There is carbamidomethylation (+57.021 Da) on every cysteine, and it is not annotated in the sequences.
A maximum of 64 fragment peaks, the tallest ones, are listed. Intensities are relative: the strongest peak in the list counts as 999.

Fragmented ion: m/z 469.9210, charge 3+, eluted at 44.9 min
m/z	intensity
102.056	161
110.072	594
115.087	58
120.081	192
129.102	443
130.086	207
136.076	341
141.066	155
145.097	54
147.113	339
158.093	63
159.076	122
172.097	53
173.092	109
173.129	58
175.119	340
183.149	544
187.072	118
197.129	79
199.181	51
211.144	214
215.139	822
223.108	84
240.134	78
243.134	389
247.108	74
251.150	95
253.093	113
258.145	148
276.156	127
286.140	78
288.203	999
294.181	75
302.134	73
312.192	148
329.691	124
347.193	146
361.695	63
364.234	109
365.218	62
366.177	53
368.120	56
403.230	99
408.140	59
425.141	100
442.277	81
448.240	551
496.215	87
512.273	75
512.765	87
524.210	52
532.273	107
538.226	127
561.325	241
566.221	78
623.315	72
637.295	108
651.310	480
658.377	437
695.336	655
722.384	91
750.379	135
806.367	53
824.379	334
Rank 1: ILHDDGVPITAEK
Probability correct: 99%
Modifications: none
Error: +0.4 ppm
Share of listed intensity explained: 42%
Backbone bonds with an ion: 9 of 12
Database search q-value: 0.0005
Observed mass: 1406.741 Da
Order not shown by the fragments: I1-H3, D5-G6
Fragment ions: 102.056 imm. E, 110.072 imm. H, 129.102 y1-18, 130.086 y1-17, 147.113 y1, 199.181 a2, 240.134 b4^2, 258.145 y2-18, 276.156 y2, 294.181 PIT-18 internal, 302.134 TAE internal, 312.192 PIT internal, 329.691 y6^2, 347.193 y3, 364.234 b3, 366.177 LHD internal, 368.120 HDD internal, 425.141 HDDG internal, 448.240 y4, 512.273 PITAE internal, 561.325 y5, 623.315 a6, 651.310 b6, 658.377 y6, 722.384 a7, 750.379 b7

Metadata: The proteins had been digested by trypsin. Instrument used: Q Exactive.